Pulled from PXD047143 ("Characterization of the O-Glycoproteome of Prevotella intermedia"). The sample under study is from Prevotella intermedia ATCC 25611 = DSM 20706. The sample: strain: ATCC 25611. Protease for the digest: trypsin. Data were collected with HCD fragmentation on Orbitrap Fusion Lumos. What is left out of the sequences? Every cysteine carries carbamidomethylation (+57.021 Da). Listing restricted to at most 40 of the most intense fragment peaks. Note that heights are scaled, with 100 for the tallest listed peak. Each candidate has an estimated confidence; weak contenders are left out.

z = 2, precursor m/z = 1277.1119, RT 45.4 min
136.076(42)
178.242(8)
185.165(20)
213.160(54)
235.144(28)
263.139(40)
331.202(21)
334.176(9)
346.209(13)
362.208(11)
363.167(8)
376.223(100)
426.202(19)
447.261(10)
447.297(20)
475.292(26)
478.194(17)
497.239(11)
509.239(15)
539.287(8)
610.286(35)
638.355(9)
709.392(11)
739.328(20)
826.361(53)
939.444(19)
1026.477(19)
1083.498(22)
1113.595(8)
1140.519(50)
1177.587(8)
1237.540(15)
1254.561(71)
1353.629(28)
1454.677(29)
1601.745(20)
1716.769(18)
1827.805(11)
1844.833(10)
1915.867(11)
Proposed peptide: LVYVYAQDFTVNGGSLSETM[Dioxidation]AQK
Posterior probability: 0.90
Formula: C112H173N27O39S | Precursor error: -0.5 ppm | Bond coverage: 19 of 22 | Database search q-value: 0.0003 | Observed mass: 2552.209 Da | Order not fixed by the main ion series: L1-V2, A21-K23
Peaks accounted for:
- immonium Y, 136.076
- a2+, 185.165
- b2+, 213.160
- int. VY-CO, 235.144
- int. VY, 263.139
- int. VYA, 334.176
- y3+, 346.209
- int. VYV, 362.208
- int. YAQ, 363.167
- b3+, 376.223
- int. YVY, 426.202
- a4+, 447.297
- b4+, 475.292
- int. YAQD, 478.194
- int. YVYA, 497.239
- y4+, 509.239
- y5+, 610.286
- b5+, 638.355
- b6+, 709.392
- y6+, 739.328
- y7+, 826.361
- y8+, 939.444
- y9+, 1026.477
- y10+, 1083.498
- y11+, 1140.519
- y12-NH3+, 1237.540
- y12+, 1254.561
- y13+, 1353.629
- y14+, 1454.677
- y15+, 1601.745
- y16+, 1716.769
- y17-NH3+, 1827.805
- y17+, 1844.833
- y18+, 1915.867